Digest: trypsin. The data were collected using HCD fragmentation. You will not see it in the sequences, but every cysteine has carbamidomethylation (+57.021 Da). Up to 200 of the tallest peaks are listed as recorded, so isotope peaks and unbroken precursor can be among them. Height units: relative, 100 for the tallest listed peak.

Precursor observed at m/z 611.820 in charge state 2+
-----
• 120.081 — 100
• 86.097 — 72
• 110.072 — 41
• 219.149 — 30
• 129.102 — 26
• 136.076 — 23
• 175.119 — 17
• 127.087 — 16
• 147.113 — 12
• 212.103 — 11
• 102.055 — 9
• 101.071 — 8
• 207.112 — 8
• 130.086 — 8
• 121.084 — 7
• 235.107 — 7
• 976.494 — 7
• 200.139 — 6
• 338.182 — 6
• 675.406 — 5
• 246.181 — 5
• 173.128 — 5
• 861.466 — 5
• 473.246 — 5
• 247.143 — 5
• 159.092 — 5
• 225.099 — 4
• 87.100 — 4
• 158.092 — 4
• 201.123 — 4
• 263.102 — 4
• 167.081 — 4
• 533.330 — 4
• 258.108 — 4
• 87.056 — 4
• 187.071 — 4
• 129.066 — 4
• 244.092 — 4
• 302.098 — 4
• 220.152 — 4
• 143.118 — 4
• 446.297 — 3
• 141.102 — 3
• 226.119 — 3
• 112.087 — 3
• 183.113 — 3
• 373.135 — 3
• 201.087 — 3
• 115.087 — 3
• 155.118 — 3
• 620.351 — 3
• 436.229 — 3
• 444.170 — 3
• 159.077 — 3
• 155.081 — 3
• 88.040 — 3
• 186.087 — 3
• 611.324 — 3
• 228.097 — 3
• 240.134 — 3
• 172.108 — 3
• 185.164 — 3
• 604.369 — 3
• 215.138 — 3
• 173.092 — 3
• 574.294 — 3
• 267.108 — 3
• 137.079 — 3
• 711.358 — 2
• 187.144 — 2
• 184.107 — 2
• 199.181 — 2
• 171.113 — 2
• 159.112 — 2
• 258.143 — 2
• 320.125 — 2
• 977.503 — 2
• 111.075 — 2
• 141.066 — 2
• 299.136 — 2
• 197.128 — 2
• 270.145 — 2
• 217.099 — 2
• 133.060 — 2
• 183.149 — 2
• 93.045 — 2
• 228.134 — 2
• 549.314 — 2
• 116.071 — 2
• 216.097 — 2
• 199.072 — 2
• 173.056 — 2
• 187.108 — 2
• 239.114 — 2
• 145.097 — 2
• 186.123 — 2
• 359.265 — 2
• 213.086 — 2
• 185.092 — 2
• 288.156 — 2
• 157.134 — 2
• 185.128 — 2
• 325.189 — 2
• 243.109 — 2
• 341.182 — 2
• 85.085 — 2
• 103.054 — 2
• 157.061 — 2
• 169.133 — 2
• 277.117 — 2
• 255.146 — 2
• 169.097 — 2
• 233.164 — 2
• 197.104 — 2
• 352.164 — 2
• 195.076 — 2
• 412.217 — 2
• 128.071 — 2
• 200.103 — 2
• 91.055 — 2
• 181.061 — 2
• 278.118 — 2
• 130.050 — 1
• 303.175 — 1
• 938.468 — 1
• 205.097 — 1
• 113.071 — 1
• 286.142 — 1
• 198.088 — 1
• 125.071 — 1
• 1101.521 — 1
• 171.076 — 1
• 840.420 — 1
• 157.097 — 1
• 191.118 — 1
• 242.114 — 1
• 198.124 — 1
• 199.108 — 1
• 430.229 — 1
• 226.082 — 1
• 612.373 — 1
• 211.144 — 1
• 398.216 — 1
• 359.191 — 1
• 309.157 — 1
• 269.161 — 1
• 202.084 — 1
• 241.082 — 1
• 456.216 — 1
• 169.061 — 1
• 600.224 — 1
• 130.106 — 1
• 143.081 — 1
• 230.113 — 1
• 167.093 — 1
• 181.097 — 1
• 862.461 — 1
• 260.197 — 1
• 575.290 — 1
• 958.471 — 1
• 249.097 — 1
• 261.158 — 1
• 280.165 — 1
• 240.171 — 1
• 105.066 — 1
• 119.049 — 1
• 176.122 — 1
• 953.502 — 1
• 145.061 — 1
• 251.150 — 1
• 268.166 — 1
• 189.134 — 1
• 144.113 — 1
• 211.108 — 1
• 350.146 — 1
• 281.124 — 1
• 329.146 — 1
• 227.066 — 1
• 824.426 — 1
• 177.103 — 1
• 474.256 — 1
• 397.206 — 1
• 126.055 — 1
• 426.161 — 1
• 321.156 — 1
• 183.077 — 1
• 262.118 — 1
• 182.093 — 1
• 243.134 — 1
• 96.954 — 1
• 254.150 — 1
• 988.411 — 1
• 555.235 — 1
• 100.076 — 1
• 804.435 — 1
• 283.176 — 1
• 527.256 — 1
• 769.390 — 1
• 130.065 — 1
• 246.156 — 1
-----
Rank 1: VFDGEAASSLVK
Estimated confidence: high, 99%
Calculated mass: 1221.6241 Da
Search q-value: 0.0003
Observed mass: 1221.625 Da
Stretches of unproven order: V1-F2, G4-E5
Ions assigned:
  86.097 imm. L/I
  87.100 imm. L/I M+1
  88.040 imm. D
  102.055 imm. E
  115.087 AA-CO internal
  120.081 imm. F
  121.084 imm. F M+1
  129.102 y1-H2O
  130.086 y1-NH3
  141.066 AS-H2O internal
  143.081 AA internal
  145.061 DG-CO internal
  147.113 y1
  159.077 AS internal
  169.061 GE-H2O internal
  173.056 DG internal
  173.092 EA-CO internal
  173.128 SL-CO internal
  183.077 EA-H2O internal
  183.113 SL-H2O internal
  187.071 GE internal
  201.087 EA internal
  201.123 SL internal
  212.103 AAS-H2O internal
  219.149 a2
  220.152 a2 M+1
  230.113 AAS internal
  235.107 FD-CO internal
  246.181 y2
  247.143 b2
  258.108 GEA internal
  263.102 FD internal
  270.145 SSL-H2O internal
  288.156 SSL internal
  302.098 DGE internal
  320.125 FDG internal
  329.146 GEAA internal
  359.191 ASSL internal
  359.265 y3
  373.135 DGEA internal
  446.297 y4
  533.330 y5
  604.369 y6
  675.406 y7
  861.466 y9
  976.494 y10
  977.503 y10 M+1